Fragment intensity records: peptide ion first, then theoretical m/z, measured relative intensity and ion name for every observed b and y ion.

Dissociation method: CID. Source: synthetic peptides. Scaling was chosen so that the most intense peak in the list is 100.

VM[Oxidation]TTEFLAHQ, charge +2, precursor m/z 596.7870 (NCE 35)
- 1093.498; 2 y9
- 1046.498; 12 b9
- 946.463; 100 y8
- 909.439; 6 b8
- 845.415; 25 y7
- 838.401; 6 b7
- 744.367; 15 y6
- 725.317; 4 b6
- 615.325; 22 y5
- 578.249; 25 b5
- 547.253; 14 y9^2
- 523.752; 8 b9^2
- 468.257; 14 y4
- 449.206; 3 b4
- 355.172; 13 y3
- 348.159; 8 b3
- 284.135; 13 y2
- 247.111; 17 b2

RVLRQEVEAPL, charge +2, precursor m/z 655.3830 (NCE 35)
- 1153.658; 4 y10
- 1081.611; 3 b9
- 1054.589; 2 y9
- 1010.574; 1 b8
- 941.505; 1 y8
- 782.463; 2 b6
- 589.836; 14 b10^2
- 541.309; 38 b9^2
- 527.798; 14 y9^2
- 525.362; 5 b4
- 505.791; 100 b8^2
- 441.269; 6 b7^2
- 391.735; 21 b6^2
- 369.261; 4 b3
- 327.214; 2 b5^2
- 300.192; 3 y3
- 229.155; 16 y2

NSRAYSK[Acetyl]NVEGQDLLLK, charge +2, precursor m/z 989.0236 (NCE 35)
- 1830.934; 16 b16
- 1717.850; 50 b15
- 1619.864; 10 y14
- 1604.766; 20 b14
- 1548.827; 8 y13
- 1491.682; 100 b13
- 1385.763; 23 y12
- 1376.655; 28 b12
- 1298.731; 11 y11
- 1248.597; 10 b11
- 1191.575; 92 b10
- 1128.626; 13 y10
- 1062.533; 55 b9
- 1014.583; 11 y9
- 963.464; 27 b8
- 932.002; 20 y16^2
- 915.515; 46 y8
- 888.486; 12 y15^2
- 859.429; 22 b15^2
- 849.421; 40 b7
- 810.436; 6 y14^2
- 802.887; 15 b14^2
- 786.472; 50 y7
- 774.917; 3 y13^2
- 746.345; 24 b13^2
- 729.451; 4 y6
- 693.385; 5 y12^2
- 688.831; 4 b12^2
- 679.316; 7 b6
- 624.802; 6 b11^2
- 601.392; 11 y5
- 596.291; 5 b10^2
- 592.284; 20 b5
- 564.817; 7 y10^2
- 531.770; 2 b9^2
- 507.795; 4 y9^2
- 486.365; 43 y4
- 482.236; 4 b8^2
- 458.261; 3 y8^2
- 429.220; 5 b4
- 373.281; 6 y3
- 358.183; 5 b3